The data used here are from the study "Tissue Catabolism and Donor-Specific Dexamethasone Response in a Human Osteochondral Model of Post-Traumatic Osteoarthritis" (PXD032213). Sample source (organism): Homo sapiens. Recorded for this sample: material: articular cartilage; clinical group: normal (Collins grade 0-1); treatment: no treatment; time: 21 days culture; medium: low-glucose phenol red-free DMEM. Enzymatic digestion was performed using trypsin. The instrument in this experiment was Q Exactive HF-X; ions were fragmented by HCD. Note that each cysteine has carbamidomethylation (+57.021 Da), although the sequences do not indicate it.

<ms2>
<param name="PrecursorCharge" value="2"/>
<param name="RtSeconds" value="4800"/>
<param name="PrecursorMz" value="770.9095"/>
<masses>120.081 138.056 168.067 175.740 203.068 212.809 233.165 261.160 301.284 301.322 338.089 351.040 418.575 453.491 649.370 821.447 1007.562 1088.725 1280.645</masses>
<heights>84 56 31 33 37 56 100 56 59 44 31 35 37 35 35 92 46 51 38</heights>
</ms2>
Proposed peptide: FLSDASVTAGGFQIK (prob. 0.90)
Formula: C70H109N17O22
Explained intensity: 51%
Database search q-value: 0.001
Protein: Tumor necrosis factor-inducible gene 6 protein (TNFAIP6, P98066)
Organism: Homo sapiens
Stretches of unproven order: F1-L2, S3-A5, S6-V7, T8-A9, G10-K15
Assignments: 120.08 immonium F; 203.07 internal SD; 233.17 a2; 261.16 b2; 649.37 y6; 821.45 y8; 1007.56 y10; 1280.65 y13